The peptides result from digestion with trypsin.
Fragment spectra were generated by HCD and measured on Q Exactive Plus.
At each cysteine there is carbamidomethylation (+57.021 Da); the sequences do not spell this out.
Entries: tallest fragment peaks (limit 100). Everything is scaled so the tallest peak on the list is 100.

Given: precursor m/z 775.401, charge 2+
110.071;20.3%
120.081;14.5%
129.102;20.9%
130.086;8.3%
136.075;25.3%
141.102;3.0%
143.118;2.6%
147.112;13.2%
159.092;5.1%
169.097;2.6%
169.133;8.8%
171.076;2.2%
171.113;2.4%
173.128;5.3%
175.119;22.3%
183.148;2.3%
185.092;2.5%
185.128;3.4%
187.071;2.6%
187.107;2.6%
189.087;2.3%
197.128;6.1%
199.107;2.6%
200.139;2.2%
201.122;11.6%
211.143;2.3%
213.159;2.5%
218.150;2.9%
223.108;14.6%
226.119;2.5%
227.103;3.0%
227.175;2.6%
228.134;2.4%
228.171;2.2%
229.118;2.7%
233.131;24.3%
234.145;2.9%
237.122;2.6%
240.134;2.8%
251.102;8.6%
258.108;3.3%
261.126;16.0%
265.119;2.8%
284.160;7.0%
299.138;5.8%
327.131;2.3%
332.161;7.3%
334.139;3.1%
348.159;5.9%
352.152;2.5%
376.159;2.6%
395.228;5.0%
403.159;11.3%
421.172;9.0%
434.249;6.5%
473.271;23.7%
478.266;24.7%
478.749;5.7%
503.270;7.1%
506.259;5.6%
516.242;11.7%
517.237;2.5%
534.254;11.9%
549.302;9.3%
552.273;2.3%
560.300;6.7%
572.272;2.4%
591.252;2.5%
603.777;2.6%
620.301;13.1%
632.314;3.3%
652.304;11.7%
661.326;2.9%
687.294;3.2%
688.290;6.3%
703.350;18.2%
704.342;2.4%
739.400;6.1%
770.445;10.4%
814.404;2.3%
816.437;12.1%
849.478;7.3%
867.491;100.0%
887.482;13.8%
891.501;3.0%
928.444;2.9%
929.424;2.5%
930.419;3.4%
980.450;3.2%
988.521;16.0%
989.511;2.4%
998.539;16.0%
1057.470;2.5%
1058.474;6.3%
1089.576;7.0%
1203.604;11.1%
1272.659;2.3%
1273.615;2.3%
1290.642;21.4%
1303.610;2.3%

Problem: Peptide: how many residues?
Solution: It contains 14 residues.

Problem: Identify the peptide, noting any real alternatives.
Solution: SYTSLMPPLSPQTK
Chance of being right: 0.99

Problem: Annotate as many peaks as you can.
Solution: y1-H2O at 129.102 | y1-NH3 at 130.086 | imm Y at 136.075 | y1 at 147.112 | a2 at 223.108 | b2 at 251.102 | int(SLM) at 332.161 | b3-H2O at 334.139 | b3 at 352.152 | int(PPLS) at 395.228 | b4-H2O at 421.172 | y8^2 at 434.249 | y4 at 473.271 | b5-H2O at 534.254 | b5 at 552.273 | y5 at 560.300 | y7 at 770.445 | y8-H2O at 849.478 | y8 at 867.491 | y9 at 998.539